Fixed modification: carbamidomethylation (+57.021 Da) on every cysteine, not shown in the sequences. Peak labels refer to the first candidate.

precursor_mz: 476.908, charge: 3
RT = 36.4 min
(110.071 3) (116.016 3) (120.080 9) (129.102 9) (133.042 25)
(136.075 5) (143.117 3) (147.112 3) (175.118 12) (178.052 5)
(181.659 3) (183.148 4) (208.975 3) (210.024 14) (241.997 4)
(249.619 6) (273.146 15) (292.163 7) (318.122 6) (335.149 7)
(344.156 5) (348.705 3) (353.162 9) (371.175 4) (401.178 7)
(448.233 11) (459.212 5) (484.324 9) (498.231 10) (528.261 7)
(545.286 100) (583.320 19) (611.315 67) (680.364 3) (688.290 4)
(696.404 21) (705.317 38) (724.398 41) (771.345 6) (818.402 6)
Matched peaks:
y1: 175.118
y2: 335.149
y3: 448.233
y4: 545.286
y4 2+: 273.146
y5: 705.317
y5 2+: 353.162
y6: 818.402
b3: 401.178
b4: 498.231
b4 2+: 249.619
b5: 611.315
b6: 724.398
y2-NH3: 318.122
y4-NH3: 528.261
y5-NH3: 688.290
a5: 583.320
a6: 696.404
ICP internal: 371.175
Imm-C(cam): 133.042
Top candidate: N(deam)REPLICPLCR
Confidence: 98%
Chemical formula: C59H101N19O18S2; Monoisotopic mass: 1427.7013 Da; Share of listed intensity explained: 80%; Cleavages seen: 8 of 10; Protein match: Mitogen-activated protein kinase kinase kinase 1 (Map3k1, P53349); Protein positions: 477-487

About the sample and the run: The biological source of the sample is Mus musculus. Recorded for this sample: material: keratinocytes; genotype: Cre-inducible TurboID-MAP3K1 transgenic. Enzyme: trypsin. Fragmentation: HCD; instrument: Orbitrap Eclipse.